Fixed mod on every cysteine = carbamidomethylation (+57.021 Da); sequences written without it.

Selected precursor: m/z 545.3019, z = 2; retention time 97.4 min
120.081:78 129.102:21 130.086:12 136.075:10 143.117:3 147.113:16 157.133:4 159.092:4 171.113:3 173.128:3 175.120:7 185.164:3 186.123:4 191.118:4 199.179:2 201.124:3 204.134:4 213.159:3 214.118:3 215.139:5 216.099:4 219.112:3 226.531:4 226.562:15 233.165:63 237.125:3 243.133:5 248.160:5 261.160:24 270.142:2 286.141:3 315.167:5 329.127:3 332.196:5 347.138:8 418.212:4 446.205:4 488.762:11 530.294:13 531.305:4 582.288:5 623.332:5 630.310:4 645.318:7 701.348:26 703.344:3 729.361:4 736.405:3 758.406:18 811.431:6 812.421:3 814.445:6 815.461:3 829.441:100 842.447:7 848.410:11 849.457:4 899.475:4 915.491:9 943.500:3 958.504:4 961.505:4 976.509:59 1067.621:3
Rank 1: LFALDFLTK, carrying a sodium ion in place of a proton (+21.982 Da) at an undetermined site
Posterior probability: 90%
Other contenders: n/a
Protein match: Maltose-binding periplasmic protein (Ferpe_0984, H9UC51)
Position in protein: 295-303
Organism: Fervidobacterium pennivorans
Precursor neutral mass: 1088.589 Da
Fragment ions:
120.081 78 immonium F
129.102 21 y1-H2O
130.086 12 y1-NH3
136.075 10 unknown
143.117 3 unknown
147.113 16 y1
157.133 4 unknown
159.092 4 unknown
171.113 3 unknown
173.128 3 unknown
175.120 7 unknown
185.164 3 unknown
186.123 4 unknown
191.118 4 int. FA-CO
199.179 2 unknown
201.124 3 unknown
204.134 4 unknown
213.159 3 unknown
214.118 3 unknown
215.139 5 int. LT
216.099 4 unknown
219.112 3 int. FA
226.531 4 unknown
226.562 15 unknown
233.165 63 a2
237.125 3 unknown
243.133 5 unknown
248.160 5 y2
261.160 24 b2
270.142 2 unknown
286.141 3 unknown
315.167 5 unknown
329.127 3 unknown
332.196 5 b3
347.138 8 unknown
418.212 4 unknown
446.205 4 unknown
488.762 11 y8 2+
530.294 13 unknown
531.305 4 unknown
582.288 5 b5
623.332 5 unknown
630.310 4 unknown
645.318 7 y5
701.348 26 unknown
703.344 3 unknown
729.361 4 b6
736.405 3 unknown
758.406 18 y6
811.431 6 y7-H2O
812.421 3 y7-NH3
814.445 6 a7
815.461 3 unknown
829.441 100 y7
842.447 7 b7
848.410 11 unknown
849.457 4 unknown
899.475 4 unknown
915.491 9 unknown
943.500 3 unknown
958.504 4 y8-H2O
961.505 4 unknown
976.509 59 y8
1067.621 3 unknown

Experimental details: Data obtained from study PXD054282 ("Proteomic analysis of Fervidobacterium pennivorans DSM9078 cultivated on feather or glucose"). The specimen is from Fervidobacterium pennivorans DSM 9078. Experimental condition: strain: DSM 9078; genome: CP003260. Digested with trypsin. Acquisition was done on Orbitrap Exploris 480.